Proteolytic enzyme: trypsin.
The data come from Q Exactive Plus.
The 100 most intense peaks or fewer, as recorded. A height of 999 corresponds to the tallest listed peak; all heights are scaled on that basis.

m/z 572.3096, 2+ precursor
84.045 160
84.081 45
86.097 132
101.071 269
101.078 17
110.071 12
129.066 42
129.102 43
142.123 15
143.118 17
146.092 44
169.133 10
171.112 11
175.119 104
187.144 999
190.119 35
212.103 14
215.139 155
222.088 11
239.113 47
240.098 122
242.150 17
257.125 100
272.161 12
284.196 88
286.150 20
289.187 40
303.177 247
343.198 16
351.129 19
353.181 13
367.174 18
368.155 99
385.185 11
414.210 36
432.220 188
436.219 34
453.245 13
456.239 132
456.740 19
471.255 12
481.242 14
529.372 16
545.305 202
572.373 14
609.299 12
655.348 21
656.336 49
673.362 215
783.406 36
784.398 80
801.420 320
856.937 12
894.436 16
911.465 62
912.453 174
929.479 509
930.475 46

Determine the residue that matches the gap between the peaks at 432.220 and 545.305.
The gap equals 113.085 and corresponds to leucine or isoleucine (L/I), which has a residue mass of 113.084.

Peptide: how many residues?
Residue count: 9.

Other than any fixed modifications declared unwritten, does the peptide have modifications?
Negative.

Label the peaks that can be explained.
175.12 [y1 +R]; 303.18 [y2 +Q]; 432.22 [y3 +E]; 545.31 [y4 +L]; 673.36 [y5 +Q]; 801.42 [y6 +Q]; 929.48 [y7 +Q]; 215.14 [b2 +TI]; 343.20 [b3 +Q]; 471.26 [b4 +Q]; 286.15 [y2-NH3]; 414.21 [y3-H2O]; 655.35 [y5-H2O]; 656.34 [y5-NH3]; 783.41 [y6-H2O]; 784.40 [y6-NH3]; 911.47 [y7-H2O]; 912.45 [y7-NH3]; 456.24 [y7-H2O++]; 453.25 [b4-H2O]; 187.14 [a2]; 242.15 [internal IQ]; 257.13 [internal QQ]; 385.19 [internal QQQ]; 84.05 [imm E-H2O]; 86.10 [imm L/I]; 101.07 [imm Q]; 456.74 [y7-H2O++ isotope]; 930.48 [y7 isotope]

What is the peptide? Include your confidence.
{"TIQQQLEQR": 0.99}

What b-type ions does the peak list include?
b2, b3 and b4.

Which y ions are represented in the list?
y1, y2, y3, y4, y5, y6 and y7.

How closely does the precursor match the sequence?
Since the calculated m/z is 572.3095, the error works out to +0.2 ppm.